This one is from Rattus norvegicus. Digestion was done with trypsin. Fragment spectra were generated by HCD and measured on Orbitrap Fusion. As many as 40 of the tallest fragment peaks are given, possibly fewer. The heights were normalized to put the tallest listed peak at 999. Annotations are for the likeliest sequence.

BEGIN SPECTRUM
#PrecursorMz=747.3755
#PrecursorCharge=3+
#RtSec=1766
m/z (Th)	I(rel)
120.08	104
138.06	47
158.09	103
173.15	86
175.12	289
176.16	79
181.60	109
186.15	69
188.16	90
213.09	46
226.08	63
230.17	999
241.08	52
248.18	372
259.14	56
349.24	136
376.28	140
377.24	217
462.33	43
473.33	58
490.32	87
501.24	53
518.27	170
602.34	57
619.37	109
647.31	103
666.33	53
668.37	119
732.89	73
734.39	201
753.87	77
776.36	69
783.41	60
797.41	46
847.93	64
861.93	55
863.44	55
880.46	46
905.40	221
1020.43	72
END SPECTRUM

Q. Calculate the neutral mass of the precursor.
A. A neutral mass of 2239.105 Da follows from (m/z − 1.00728) × 3.

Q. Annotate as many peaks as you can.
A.
- 175.12: y1+
- 518.27: y4+
- 647.31: y5+
- 776.36: y6+
- 905.40: y7+
- 1020.43: y8+
- 753.87: y10++
- 377.24: b1+
- 490.32: b2+
- 619.37: b3+
- 734.39: b4+
- 863.44: b5+
- 668.37: b7++
- 732.89: b8++
- 797.41: b9++
- 861.93: b10++
- 158.09: y1-NH3+
- 259.14: y2-NH3+
- 501.24: y4-NH3+
- 602.34: b6-NH3++
- 349.24: a1+
- 462.33: a2+
- 120.08: immonium F
- 230.17: cleaved tag

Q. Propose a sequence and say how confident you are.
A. (+229.16)-FLEDEK(+229.16)DEEENQTR
Match confidence: 99%

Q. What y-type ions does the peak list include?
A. y1, y4, y5, y6, y7, y8 and y10.